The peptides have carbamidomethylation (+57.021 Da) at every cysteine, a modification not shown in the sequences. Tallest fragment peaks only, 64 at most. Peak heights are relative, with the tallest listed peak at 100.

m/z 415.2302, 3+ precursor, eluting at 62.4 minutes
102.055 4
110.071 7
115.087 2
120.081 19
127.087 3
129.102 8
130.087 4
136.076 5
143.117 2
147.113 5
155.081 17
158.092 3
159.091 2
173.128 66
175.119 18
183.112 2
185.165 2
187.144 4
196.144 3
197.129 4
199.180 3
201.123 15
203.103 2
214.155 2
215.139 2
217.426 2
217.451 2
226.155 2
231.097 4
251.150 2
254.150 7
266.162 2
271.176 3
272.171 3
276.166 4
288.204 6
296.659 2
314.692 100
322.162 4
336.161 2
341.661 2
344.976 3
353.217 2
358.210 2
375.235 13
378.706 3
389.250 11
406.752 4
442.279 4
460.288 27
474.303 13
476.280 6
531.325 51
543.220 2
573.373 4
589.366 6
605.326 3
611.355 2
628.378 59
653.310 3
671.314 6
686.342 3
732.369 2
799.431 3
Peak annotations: 102.055: immonium E | 110.071: immonium H | 120.081: immonium F | 158.092: y1-17 | 175.119: y1 | 266.162: b2 | 271.176: y2-17 | 288.204: y2 | 336.161: b5^2+ | 389.250: y3 | 442.279: y4-18 | 460.288: y4 | 573.373: y5 | 653.310: b5-18 | 671.314: b5
Likeliest peptide: KHEEFIATIR
Probability correct: 99%
Other possibilities: -
Mods: none
Molecular formula: C56H90N16O16
Calculated mass: 1242.6721 Da
Error: -2.6 ppm
Explained intensity: 20%
Backbone bonds with an ion: 6 of 9
Source protein: Zinc finger C2HC domain-containing protein 1A (ZC2HC1A, Q96GY0)
Neutral mass: 1242.669 Da

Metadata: The sample material stems from Homo sapiens. Recorded for this sample: material: brain tissue; clinical group: idiopathic Parkinson's disease. enzyme=trypsin. Instrument: Q Exactive HF; fragmentation: HCD.